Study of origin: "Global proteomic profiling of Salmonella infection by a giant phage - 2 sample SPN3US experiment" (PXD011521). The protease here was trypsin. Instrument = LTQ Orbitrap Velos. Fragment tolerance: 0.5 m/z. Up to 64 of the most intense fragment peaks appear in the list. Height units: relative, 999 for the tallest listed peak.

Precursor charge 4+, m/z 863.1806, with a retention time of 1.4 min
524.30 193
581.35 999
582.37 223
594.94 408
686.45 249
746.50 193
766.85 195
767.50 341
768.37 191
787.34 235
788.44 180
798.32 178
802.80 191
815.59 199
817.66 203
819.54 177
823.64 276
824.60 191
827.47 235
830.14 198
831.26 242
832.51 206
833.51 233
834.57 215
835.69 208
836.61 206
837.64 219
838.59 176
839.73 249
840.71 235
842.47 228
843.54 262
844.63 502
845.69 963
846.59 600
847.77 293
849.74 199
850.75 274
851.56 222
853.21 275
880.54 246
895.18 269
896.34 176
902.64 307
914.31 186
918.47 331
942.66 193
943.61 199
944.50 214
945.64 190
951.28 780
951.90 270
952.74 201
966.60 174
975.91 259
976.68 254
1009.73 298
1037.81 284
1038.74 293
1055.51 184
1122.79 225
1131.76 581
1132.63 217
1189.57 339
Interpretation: (+26.02)-LEYQWTNNIGDANTIGTRPDNGLLSVGVSYR
Assignment confidence: 0.65
Precursor neutral mass: 3448.693 Da
Identified fragments:
524.30 y4
581.35 y5 +G
767.50 y7 +SV
817.66 y15²⁺
902.64 y17²⁺ +IG
1131.76 y22²⁺
746.50 b5
1037.81 b18²⁺
880.54 y8 or b15²⁺
582.37 y5 13C
768.37 y7 13C